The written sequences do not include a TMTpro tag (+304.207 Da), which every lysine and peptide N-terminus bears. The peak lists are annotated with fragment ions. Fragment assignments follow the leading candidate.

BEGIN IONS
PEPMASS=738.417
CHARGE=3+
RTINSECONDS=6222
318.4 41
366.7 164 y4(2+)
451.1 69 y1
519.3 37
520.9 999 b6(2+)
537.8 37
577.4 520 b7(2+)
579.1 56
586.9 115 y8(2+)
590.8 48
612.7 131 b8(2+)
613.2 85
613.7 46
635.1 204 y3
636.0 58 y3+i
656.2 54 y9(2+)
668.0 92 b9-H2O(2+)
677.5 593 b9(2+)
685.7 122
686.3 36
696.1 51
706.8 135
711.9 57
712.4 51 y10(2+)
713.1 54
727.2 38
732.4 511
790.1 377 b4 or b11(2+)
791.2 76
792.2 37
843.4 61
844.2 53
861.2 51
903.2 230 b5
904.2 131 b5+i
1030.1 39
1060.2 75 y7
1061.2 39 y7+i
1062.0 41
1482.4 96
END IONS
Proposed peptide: EINEIHIAEQPPSK
How sure: very high
Close rivals: none found
Modifications: only the fixed ones
Chemical formula: C86[13C]14H163N21[15N]4O30
Theoretical neutral mass: 2212.2349 Da
Explained intensity: 68%
Measured neutral mass: 2212.229 Da

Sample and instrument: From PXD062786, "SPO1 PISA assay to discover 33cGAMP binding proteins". The material is from Bacillus phage SPO1. Recorded for this sample: material: phage-infected cell lysate; extract: soluble protein after heat treatment (PISA); multiplexed conditions: buffer control, 3′3′-cGAMP 200 µM, 3′3′-cGG 200 µM; heat gradient 48–58 °C. Protease: trypsin. Fragmentation was carried out by CID, with Orbitrap Eclipse as the instrument. MS2 resolution: low (0.5 m/z tolerance).